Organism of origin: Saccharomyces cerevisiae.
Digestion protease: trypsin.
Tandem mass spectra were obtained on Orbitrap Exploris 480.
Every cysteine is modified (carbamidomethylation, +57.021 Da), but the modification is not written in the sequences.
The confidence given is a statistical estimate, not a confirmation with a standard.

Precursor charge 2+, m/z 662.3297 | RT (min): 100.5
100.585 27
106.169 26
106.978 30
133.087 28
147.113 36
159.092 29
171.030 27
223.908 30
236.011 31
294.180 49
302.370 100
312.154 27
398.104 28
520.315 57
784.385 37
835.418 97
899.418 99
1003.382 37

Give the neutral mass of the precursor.
From (m/z − 1.00728) × 2 we get 1322.645 Da.

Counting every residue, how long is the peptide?
Number of residues: 11.

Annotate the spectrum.
147.113: y1; 294.180: y2; 312.154: b3; 784.385: y6; 835.418: y7-CH4SO; 899.418: y7

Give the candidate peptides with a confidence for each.
1. (pyro)-QSLIDM(ox)ETLFK | 0.99

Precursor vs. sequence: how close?
The error is +1.5 ppm, given a calculated m/z of 662.3287.

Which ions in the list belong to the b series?
b3.